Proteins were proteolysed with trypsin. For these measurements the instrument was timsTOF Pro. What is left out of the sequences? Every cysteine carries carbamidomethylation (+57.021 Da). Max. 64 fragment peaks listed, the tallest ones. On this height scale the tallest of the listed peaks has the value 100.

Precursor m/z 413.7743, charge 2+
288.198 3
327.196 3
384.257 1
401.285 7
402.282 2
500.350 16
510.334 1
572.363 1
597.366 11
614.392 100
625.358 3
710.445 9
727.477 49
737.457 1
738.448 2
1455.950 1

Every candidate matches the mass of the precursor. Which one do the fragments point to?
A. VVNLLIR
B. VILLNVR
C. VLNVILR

C, i.e. VLNVILR. Series b and y, matched ions: 3 for A, 2 for B and 5 for C.

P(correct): 99%
Peak assignments:
- 288.198: y2
- 401.285: y3
- 500.350: y4
- 614.392: y5
- 727.477: y6
- 327.196: b3
- 384.257: y3-NH3
- 597.366: y5-NH3
- 710.445: y6-NH3